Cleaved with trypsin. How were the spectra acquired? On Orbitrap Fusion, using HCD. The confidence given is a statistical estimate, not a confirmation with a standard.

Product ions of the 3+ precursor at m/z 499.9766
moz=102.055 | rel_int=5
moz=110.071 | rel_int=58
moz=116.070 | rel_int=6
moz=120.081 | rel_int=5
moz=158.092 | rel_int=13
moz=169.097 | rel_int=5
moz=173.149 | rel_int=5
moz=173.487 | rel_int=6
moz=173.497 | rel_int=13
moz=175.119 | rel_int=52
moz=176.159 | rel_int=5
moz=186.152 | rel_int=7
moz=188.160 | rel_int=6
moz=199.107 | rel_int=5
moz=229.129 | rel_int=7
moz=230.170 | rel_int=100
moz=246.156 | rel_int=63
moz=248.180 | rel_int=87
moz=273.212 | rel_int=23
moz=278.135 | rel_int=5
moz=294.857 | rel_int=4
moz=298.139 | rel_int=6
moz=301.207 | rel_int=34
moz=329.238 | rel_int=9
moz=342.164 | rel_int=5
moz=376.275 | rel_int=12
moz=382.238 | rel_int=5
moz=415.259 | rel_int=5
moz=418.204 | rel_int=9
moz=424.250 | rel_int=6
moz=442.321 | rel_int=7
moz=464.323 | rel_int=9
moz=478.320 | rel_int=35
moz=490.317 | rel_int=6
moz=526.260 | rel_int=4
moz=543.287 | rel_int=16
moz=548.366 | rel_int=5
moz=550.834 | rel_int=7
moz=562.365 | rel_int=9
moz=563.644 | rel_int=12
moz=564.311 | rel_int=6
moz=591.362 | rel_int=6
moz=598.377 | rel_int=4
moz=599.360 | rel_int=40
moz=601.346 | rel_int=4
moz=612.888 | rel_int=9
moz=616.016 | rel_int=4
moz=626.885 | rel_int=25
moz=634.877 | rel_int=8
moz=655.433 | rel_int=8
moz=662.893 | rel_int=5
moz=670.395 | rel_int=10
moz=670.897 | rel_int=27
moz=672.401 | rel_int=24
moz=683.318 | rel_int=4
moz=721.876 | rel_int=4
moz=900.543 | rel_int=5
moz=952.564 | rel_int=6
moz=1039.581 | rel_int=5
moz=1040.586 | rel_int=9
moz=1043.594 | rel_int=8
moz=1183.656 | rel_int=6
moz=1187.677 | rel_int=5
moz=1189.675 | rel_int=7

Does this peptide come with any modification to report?
Yes. Reportable: a TMT 6/10/11-plex tag on the N-terminus and a TMT 6/10/11-plex tag on K5.

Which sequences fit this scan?
(tmt)-APTVK(tmt)PAEAR 99%

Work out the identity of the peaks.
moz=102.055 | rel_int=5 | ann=immonium E
moz=110.071 | rel_int=58 | ann=n/a
moz=116.070 | rel_int=6 | ann=n/a
moz=120.081 | rel_int=5 | ann=n/a
moz=158.092 | rel_int=13 | ann=y1-NH3
moz=169.097 | rel_int=5 | ann=n/a
moz=173.149 | rel_int=5 | ann=n/a
moz=173.487 | rel_int=6 | ann=n/a
moz=173.497 | rel_int=13 | ann=n/a
moz=175.119 | rel_int=52 | ann=y1
moz=176.159 | rel_int=5 | ann=n/a
moz=186.152 | rel_int=7 | ann=n/a
moz=188.160 | rel_int=6 | ann=n/a
moz=199.107 | rel_int=5 | ann=n/a
moz=229.129 | rel_int=7 | ann=y2-NH3
moz=230.170 | rel_int=100 | ann=whole tag
moz=246.156 | rel_int=63 | ann=y2
moz=248.180 | rel_int=87 | ann=n/a
moz=273.212 | rel_int=23 | ann=a1
moz=278.135 | rel_int=5 | ann=n/a
moz=294.857 | rel_int=4 | ann=n/a
moz=298.139 | rel_int=6 | ann=int. PAE
moz=301.207 | rel_int=34 | ann=b1
moz=329.238 | rel_int=9 | ann=n/a
moz=342.164 | rel_int=5 | ann=n/a
moz=376.275 | rel_int=12 | ann=n/a
moz=382.238 | rel_int=5 | ann=n/a
moz=415.259 | rel_int=5 | ann=n/a
moz=418.204 | rel_int=9 | ann=n/a
moz=424.250 | rel_int=6 | ann=n/a
moz=442.321 | rel_int=7 | ann=n/a
moz=464.323 | rel_int=9 | ann=n/a
moz=478.320 | rel_int=35 | ann=b5²⁺
moz=490.317 | rel_int=6 | ann=n/a
moz=526.260 | rel_int=4 | ann=y5-NH3
moz=543.287 | rel_int=16 | ann=y5
moz=548.366 | rel_int=5 | ann=n/a
moz=550.834 | rel_int=7 | ann=y8²⁺
moz=562.365 | rel_int=9 | ann=b7²⁺
moz=563.644 | rel_int=12 | ann=n/a
moz=564.311 | rel_int=6 | ann=n/a
moz=591.362 | rel_int=6 | ann=n/a
moz=598.377 | rel_int=4 | ann=b4
moz=599.360 | rel_int=40 | ann=y9²⁺
moz=601.346 | rel_int=4 | ann=n/a
moz=612.888 | rel_int=9 | ann=n/a
moz=616.016 | rel_int=4 | ann=n/a
moz=626.885 | rel_int=25 | ann=b8²⁺
moz=634.877 | rel_int=8 | ann=n/a
moz=655.433 | rel_int=8 | ann=int. PTVK(tmt)
moz=662.893 | rel_int=5 | ann=n/a
moz=670.395 | rel_int=10 | ann=n/a
moz=670.897 | rel_int=27 | ann=n/a
moz=672.401 | rel_int=24 | ann=n/a
moz=683.318 | rel_int=4 | ann=n/a
moz=721.876 | rel_int=4 | ann=n/a
moz=900.543 | rel_int=5 | ann=y6
moz=952.564 | rel_int=6 | ann=n/a
moz=1039.581 | rel_int=5 | ann=n/a
moz=1040.586 | rel_int=9 | ann=n/a
moz=1043.594 | rel_int=8 | ann=n/a
moz=1183.656 | rel_int=6 | ann=n/a
moz=1187.677 | rel_int=5 | ann=n/a
moz=1189.675 | rel_int=7 | ann=n/a